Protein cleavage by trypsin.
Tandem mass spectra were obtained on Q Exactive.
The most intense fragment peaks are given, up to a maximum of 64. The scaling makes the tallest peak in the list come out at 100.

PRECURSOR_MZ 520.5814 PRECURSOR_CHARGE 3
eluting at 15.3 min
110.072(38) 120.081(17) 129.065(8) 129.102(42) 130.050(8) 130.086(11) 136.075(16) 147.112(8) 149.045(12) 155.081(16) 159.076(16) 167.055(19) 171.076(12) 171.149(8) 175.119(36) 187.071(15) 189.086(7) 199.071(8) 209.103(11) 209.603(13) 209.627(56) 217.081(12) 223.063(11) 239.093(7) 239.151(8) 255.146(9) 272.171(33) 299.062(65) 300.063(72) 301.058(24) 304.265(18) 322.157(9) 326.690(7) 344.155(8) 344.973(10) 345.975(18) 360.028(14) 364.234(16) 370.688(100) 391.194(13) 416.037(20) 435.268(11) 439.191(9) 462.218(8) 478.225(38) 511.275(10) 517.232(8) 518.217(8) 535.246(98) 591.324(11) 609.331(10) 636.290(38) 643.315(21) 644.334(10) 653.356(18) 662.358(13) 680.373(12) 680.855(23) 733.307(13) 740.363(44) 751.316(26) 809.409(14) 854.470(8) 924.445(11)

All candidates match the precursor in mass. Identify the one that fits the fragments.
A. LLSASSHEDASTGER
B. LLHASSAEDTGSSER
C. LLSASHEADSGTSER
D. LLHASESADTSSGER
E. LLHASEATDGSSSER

B: LLHASSAEDTGSSER.

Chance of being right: 99%
Peaks accounted for: {"Imm-H": 110.072, "y1": 175.119, "b3": 364.234, "y3": 391.194, "b4": 435.268, "y4": 478.225, "y5-18": 517.232, "y5-17": 518.217, "y5": 535.246, "b6-18": 591.324, "b6": 609.331, "y6": 636.290, "b7-18": 662.358, "b7": 680.373, "y7-18": 733.307, "y7": 751.316, "b8": 809.409, "b9": 924.445}